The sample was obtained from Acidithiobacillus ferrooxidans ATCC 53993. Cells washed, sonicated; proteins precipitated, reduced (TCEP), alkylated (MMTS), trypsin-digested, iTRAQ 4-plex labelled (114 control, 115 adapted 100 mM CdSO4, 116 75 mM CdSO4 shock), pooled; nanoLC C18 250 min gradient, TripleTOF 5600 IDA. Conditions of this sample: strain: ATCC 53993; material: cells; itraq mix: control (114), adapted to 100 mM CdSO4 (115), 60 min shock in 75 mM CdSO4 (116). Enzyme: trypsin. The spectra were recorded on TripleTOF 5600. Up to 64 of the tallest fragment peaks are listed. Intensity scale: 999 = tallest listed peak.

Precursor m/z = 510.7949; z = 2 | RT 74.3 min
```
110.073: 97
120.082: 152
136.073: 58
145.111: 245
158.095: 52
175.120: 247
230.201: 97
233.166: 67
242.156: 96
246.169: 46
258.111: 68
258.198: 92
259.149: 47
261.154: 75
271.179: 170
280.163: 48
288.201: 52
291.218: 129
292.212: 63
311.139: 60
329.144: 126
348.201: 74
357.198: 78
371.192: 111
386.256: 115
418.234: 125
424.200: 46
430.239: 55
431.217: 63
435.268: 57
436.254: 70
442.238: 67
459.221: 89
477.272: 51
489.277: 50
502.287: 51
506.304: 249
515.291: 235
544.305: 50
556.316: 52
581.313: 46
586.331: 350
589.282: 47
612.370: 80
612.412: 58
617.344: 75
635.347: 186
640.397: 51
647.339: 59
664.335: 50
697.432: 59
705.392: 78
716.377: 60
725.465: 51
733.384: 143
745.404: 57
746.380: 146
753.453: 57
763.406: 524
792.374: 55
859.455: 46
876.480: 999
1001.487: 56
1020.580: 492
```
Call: [iTRAQ4plex]-LQEAFLR
Est. probability: 0.99
PTMs: an iTRAQ 4-plex tag on the N-terminus | Formula: C44[13C]3H77N12[15N]O12 | Theoretical neutral mass: 1019.5886 Da | Error: -13.0 ppm | Intensity explained: 42% | Bonds covered: 6 of 6 | Protein: Glycine--tRNA ligase beta subunit (glyS, B5EMS4) | Position in protein: 678-684 | Species: Acidithiobacillus ferrooxidans | Measured neutral mass: 1019.575 Da
Assignments: y1 = 175.120, y2 = 288.201, y3 = 435.268, y4 = 506.304, y5 = 635.347, y6 = 763.406, b2 = 386.256, b3 = 515.291, b4 = 586.331, b5 = 733.384, y1-17 = 158.095, y2-17 = 271.179, y4-17 = 489.277, y5-18 = 617.344, y6-18 = 745.404, y6-17 = 746.380, b5-17 = 716.377, a1 = 230.201, prec-17(2+) = 502.287, internal QEA = 329.144, immonium F = 120.082